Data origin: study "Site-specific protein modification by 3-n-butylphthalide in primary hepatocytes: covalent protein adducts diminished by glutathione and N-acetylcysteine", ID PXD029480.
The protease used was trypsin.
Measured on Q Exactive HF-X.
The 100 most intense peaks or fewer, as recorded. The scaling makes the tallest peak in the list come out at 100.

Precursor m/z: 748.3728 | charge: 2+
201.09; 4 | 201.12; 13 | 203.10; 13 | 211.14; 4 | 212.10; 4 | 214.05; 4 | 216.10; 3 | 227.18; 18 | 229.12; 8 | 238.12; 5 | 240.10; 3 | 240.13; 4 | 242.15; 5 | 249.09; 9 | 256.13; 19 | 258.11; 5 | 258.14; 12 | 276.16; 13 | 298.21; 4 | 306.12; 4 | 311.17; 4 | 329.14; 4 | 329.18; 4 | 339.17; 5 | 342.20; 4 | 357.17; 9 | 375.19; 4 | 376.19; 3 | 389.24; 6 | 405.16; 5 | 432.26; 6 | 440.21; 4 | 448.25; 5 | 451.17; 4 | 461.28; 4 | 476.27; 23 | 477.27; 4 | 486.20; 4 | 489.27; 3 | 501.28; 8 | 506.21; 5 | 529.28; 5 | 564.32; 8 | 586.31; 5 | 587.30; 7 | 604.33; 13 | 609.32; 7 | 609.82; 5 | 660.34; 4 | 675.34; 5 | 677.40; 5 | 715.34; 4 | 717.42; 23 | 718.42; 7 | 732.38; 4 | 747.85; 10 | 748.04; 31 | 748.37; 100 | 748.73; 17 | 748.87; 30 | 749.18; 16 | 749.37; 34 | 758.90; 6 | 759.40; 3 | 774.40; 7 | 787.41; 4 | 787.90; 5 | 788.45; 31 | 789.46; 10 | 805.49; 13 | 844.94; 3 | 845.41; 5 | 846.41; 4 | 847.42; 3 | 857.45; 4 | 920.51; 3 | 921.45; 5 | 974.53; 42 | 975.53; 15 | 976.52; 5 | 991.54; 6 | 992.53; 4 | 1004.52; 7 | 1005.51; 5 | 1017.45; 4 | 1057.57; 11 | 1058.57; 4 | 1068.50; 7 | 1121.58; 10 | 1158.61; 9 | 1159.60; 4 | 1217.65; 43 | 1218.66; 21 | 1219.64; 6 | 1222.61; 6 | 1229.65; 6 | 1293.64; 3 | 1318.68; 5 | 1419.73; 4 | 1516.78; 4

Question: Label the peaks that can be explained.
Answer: 276.16 [y2 +EK] | 389.24 [y3 +I] | 476.27 [y4 +S] | 604.33 [y5 +Q] | 717.42 [y6 +L] | 788.45 [y7 +A] | 974.53 [y8 +W] | 1121.58 [y9 +M(+15.99)] | 1222.61 [y10 +T] | 1293.64 [y11 +A] | 203.10 [b2 +TT] | 375.19 [b4 +AT] | 258.14 [y2-H2O] | 586.31 [y5-H2O] | 587.30 [y5-NH3] | 1057.57 [y9-CH4SO] | 1158.61 [y10-CH4SO] | 1229.65 [y11-CH4SO] | 256.13 [b3-H2O] | 357.17 [b4-H2O] | 715.34 [b7-CH4SO] | 311.17 [int. LQS-H2O] | 329.18 [int. LQS] | 405.16 [int. M(+15.99)WA] | 506.21 [int. ATM(+15.99)W] | 477.27 [y4 M+1] | 718.42 [y6 M+1] | 789.46 [y7 M+1] | 975.53 [y8 M+1] | 1058.57 [y9-CH4SO M+1]

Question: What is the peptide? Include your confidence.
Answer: TTATM(+15.99)WALQSIEK
Certainty: 90%

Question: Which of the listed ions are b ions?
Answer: b2 and b4.

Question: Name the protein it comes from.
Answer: Transmembrane protein 205 (Tmem205, A6JNV8), residues 110 to 122; the same sequence is also encoded elsewhere (other genes: 1).